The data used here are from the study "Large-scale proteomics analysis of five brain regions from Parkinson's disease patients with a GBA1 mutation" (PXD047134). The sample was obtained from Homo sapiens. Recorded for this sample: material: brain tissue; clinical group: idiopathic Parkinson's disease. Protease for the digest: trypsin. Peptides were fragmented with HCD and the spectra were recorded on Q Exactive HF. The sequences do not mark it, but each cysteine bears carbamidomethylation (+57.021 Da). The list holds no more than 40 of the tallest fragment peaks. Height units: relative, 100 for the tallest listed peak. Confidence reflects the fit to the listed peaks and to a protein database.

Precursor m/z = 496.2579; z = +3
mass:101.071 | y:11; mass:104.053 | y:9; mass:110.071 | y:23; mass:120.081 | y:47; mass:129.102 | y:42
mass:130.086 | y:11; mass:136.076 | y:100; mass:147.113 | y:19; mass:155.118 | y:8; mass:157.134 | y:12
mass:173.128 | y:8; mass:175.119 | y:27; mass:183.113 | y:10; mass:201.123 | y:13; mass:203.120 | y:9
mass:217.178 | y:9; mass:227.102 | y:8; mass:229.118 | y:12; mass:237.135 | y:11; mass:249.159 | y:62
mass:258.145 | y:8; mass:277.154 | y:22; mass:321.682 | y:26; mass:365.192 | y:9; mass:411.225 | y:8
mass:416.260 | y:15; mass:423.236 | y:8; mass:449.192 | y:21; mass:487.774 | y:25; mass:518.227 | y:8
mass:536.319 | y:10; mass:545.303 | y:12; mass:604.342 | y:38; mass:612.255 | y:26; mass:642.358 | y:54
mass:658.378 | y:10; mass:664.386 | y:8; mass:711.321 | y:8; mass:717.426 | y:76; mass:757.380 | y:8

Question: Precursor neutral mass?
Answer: 1485.752 Da = 3 × (m/z − 1.00728).

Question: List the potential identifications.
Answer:
- VMETGVIDPEIQR (high)

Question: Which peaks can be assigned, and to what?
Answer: 101.071 = immonium Q; 104.053 = immonium M; 175.119 = y1; 203.120 = a2; 321.682 = y5(2+); 416.260 = y3; 518.227 = b5; 545.303 = y4; 642.358 = y5; 757.380 = y6

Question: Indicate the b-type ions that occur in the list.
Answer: b5.